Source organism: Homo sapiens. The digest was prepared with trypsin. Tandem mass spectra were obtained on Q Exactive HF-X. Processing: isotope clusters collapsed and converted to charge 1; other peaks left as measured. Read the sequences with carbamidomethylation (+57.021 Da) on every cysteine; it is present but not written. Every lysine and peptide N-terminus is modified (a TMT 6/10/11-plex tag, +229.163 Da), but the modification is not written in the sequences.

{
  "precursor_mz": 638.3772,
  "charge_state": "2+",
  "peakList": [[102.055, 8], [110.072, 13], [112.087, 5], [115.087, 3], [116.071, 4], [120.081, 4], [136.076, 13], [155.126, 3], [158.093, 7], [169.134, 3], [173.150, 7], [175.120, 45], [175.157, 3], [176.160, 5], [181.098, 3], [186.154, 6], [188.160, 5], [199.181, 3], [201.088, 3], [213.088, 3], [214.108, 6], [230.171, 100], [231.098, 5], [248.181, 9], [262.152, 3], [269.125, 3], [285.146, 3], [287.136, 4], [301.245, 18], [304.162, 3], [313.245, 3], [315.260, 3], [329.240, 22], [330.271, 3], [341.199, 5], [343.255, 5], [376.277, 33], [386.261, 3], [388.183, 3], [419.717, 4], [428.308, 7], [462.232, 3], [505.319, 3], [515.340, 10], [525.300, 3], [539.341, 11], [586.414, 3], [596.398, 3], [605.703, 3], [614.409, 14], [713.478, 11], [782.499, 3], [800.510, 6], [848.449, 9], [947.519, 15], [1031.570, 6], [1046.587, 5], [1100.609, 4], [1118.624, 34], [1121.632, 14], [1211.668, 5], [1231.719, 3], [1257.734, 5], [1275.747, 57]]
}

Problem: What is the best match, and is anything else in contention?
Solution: VVSVVSATER (secure)

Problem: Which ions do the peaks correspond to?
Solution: y1 = 175.12, y2 = 304.16, y8 = 848.45, y9 = 947.52, b1 = 329.24, b2 = 428.31, b3 = 515.34, b4 = 614.41, b5 = 713.48, b6 = 800.51, y1-NH3 = 158.09, y2-NH3 = 287.14, y3-NH3 = 388.18, b4-H2O = 596.40, b6-H2O = 782.50, a1 = 301.25, a4 = 586.41, precursor = 1275.75, imm. E = 102.06, imm. R-NH3 = 112.09, whole tag = 230.17

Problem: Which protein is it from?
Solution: AT-rich interactive domain-containing protein 4A (ARID4A, P29374), residues 178 to 187.

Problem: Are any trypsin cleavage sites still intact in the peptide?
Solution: Count: 0.

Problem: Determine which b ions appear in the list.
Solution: b1, b2, b3, b4, b5 and b6.